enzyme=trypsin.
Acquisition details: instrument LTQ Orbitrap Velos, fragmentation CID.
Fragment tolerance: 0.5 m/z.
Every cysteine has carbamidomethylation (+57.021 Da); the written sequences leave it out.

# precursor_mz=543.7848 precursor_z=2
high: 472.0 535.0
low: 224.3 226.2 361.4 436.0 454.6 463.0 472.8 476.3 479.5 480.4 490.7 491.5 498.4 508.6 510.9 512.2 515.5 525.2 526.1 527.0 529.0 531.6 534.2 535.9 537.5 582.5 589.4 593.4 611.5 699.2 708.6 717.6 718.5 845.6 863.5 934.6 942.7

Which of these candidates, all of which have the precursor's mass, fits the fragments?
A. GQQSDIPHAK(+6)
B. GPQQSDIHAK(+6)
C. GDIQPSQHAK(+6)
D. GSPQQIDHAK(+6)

Option D.

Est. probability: 99%
Annotated peaks: {"y3": 361.4, "y8-18(2+)": 463.0, "y8(2+)": 472.0, "y4": 476.3, "b5-18": 480.4, "precursor-18(2+)": 535.0, "y5": 589.4, "b6": 611.5, "y6": 717.6, "y6 iso1": 718.5, "b8": 863.5, "b9": 934.6}